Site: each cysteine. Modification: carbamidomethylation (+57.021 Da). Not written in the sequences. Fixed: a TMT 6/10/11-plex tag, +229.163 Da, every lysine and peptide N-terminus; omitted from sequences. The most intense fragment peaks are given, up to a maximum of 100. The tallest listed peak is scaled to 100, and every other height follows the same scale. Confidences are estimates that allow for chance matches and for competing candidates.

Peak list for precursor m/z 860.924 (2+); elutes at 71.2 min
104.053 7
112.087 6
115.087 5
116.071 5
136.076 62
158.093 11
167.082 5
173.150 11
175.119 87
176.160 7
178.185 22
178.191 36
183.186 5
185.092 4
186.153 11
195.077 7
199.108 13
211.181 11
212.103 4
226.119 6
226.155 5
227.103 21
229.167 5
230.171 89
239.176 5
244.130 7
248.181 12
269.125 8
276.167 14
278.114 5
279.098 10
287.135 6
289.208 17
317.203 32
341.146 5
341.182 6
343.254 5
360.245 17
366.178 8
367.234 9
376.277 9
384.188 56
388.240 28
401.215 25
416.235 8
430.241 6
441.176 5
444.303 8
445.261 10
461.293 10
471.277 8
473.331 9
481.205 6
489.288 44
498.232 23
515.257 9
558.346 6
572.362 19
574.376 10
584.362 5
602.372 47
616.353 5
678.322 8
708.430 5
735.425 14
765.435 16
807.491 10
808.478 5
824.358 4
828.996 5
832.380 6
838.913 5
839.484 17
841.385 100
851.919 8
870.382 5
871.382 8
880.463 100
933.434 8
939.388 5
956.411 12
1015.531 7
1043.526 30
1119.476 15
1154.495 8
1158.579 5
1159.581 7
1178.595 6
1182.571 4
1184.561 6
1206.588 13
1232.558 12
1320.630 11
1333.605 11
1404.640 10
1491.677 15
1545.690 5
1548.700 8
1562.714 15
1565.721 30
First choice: SATLYDYYNPER (99%)
Molecular formula: C75[13C]4H114N17[15N]O25; Neutral mass: 1719.833 Da; Termini: one end was not made by the enzyme; Residues whose order the peaks leave open: P10-E11
Explained peaks: y1 (175.119); y3 (401.215); y4 (515.257); y5 (678.322); y6 (841.385); y7 (956.411); y8 (1119.476); y9 (1232.558); y10 (1333.605); y11 (1404.640); b1 (317.203); b2 (388.240); b3 (489.288); b4 (602.372); b5 (765.435); b6 (880.463); b7 (1043.526); b8 (1206.588); b9 (1320.630); y1-NH3 (158.093); y2-NH3 (287.135); y3-NH3 (384.188); y4-NH3 (498.232); y6-NH3 (824.358); y7-NH3 (939.388); b3-H2O (471.277); b4-H2O (584.362); a1 (289.208); a2 (360.245); a3 (461.293); a4 (574.376); a7 (1015.531); a8 (1178.595); parent-H2O++ (851.919); internal PE-CO (199.108); internal NP (212.103); internal PE (227.103); internal YN (278.114); internal YD (279.098); internal NPE (341.146); internal YYN (441.176); imm(R-NH3) (112.087); imm(Y) (136.076); cleaved tag (230.171)

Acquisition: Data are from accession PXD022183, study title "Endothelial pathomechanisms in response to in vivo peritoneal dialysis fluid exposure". The sample analysed here came from Homo sapiens. Proteins were cut into peptides with trypsin. Spectra were recorded on Q Exactive using HCD fragmentation.